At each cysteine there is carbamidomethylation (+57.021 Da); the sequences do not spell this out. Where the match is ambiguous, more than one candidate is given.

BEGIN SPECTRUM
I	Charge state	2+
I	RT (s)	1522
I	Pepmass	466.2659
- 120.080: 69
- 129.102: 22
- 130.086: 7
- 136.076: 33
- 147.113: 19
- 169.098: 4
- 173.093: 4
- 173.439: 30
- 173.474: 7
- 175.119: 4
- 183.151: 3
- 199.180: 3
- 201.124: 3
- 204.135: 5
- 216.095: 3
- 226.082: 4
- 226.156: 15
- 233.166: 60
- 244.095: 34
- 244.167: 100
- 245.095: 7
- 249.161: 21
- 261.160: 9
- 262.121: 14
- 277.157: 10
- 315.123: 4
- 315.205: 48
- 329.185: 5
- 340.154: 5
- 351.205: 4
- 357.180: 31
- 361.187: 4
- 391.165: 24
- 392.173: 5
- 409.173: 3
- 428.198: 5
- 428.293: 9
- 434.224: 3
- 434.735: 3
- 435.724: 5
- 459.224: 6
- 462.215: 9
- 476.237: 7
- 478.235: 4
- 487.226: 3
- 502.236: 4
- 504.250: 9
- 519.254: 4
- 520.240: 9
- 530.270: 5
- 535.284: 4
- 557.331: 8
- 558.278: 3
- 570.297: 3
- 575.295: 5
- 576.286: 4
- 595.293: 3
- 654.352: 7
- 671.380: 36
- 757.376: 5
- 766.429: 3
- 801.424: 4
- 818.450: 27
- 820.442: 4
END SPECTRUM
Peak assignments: 244.167: y2+, 120.080: imm(F), 233.166: a2+, 315.205: y3+, 671.380: y6+, 244.095: NE internal, 357.180: NEI internal, 818.450: y7+, 391.165: FNE internal, 129.102: y1-H2O+, 147.113: y1+, 226.156: y2-H2O+, 262.121: FN internal, 428.293: y4+, 504.250: b4+, 261.160: b2+, 557.331: y5+, 654.352: y6-NH3+, 130.086: y1-NH3+, 801.424: y7-NH3+, 226.082: NE-H2O internal, 169.098: AP internal, 487.226: b4-NH3+
Suggested sequence: IFNEIAPK
Assignment confidence: 0.99
Could also be: -
Monoisotopic mass: 930.5175 Da
Mass error: -0.2 ppm
Share of listed intensity explained: 69%
Bond coverage: 7 of 7
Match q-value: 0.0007
Protein: Large ribosomal subunit protein bL17 (rplQ, Q8RE45)
Residues: 79-86
Species: Fusobacterium nucleatum
Neutral mass: 930.517 Da

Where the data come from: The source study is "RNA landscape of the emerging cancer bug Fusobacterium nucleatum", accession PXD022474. Derived from Fusobacterium nucleatum subsp. nucleatum ATCC 23726. Sample details: strain: ATCC 23726. Proteolytic enzyme: trypsin. Precursors were fragmented using HCD; instrument: Orbitrap Fusion.